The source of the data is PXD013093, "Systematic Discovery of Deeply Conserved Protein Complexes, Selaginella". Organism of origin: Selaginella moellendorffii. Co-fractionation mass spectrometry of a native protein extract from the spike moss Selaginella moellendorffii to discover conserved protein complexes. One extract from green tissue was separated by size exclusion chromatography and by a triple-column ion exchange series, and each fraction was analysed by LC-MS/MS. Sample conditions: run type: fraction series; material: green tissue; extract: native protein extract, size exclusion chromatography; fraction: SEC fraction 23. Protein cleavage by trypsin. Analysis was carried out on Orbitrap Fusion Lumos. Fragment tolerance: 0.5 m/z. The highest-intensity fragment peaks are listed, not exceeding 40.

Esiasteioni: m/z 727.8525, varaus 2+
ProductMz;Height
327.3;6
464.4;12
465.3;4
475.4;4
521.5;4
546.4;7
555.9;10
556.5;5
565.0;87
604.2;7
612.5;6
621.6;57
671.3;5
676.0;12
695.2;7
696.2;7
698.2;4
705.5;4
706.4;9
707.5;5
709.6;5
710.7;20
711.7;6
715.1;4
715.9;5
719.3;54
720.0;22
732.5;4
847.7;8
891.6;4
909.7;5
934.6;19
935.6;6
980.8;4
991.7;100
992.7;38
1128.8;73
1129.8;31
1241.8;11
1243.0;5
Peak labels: 475.4 y4+, 546.4 y5+, 732.5 y7+, 847.7 y8+, 934.6 y9+, 991.7 y10+, 1128.8 y11+, 565.0 y11++, 1241.8 y12+, 621.6 y12++, 327.3 b3+, 464.4 b4+, 521.5 b5+, 909.7 b9+, 980.8 b10+, 555.9 y11-H2O++, 612.5 y12-H2O++, 705.5 b7-H2O+, 706.4 b7-NH3+, 891.6 b9-H2O+, 719.3 p-H2O++, 465.3 b4+ M+1, 707.5 b7-NH3+ M+1, 935.6 y9+ M+1, 992.7 y10+ M+1, 1129.8 y11+ M+1, 1243.0 y12+ M+1
Top candidate: NVIHGSDSVANGER
Probability correct: 99%
Elemental formula: C58H95N21O23
Monoisotopic mass: 1453.6910 Da
Precursor mass error: -0.4 ppm
Intensity explained: 84%
Cleavages seen: 8 of 13
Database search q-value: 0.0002
Precursor neutral mass: 1453.690 Da